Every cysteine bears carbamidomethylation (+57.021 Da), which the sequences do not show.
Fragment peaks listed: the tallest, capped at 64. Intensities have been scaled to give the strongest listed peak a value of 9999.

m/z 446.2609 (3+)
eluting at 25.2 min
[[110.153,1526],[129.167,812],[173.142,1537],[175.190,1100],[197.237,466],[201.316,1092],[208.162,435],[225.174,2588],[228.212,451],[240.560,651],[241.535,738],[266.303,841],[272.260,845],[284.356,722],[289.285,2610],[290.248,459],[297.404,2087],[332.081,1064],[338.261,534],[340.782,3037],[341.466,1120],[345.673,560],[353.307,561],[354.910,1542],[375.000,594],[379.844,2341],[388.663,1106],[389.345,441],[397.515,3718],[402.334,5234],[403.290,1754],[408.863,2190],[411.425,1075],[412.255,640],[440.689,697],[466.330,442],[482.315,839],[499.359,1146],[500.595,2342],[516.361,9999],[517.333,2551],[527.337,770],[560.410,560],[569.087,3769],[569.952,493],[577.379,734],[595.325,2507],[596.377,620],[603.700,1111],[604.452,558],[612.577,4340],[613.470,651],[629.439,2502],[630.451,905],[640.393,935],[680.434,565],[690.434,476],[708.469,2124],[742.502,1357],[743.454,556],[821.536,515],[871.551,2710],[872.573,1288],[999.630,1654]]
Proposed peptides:
- LSHKELLNLNR: 60%
Marked peaks:
* 595.325 = b5

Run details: Sample conditions: run type: standard. How were the ions fragmented? By HCD. The peptides are synthetic standards.